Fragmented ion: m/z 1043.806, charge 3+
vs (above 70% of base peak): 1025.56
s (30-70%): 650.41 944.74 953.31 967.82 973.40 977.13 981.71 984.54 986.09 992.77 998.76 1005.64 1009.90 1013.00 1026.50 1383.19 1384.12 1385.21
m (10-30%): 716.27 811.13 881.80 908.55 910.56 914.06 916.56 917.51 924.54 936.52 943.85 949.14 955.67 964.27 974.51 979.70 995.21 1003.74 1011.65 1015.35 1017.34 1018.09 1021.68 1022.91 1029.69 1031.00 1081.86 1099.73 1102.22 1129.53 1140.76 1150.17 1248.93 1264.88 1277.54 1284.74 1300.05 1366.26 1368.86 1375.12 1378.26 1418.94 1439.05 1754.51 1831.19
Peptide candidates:
* LGLSIDDDVGAGADADVDMPPLEEGADAEGSK, 0.60
Observed mass: 3128.396 Da
Ion assignments: 992.77: y10, 716.27: y14++, 1013.00: b21++, 967.82: b10-H2O, 1300.05: y13 or b14, 1831.19: y18 or b19

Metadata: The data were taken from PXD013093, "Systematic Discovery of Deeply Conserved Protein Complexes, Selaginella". Source species: Selaginella moellendorffii. Recorded for this sample: run type: fraction series; material: green tissue; extract: native protein extract, size exclusion chromatography; fraction: SEC fraction 20. For digestion, trypsin was used. The instrument in this experiment was Orbitrap Fusion Lumos. Fragment masses are of low resolution, good to about 0.5 m/z.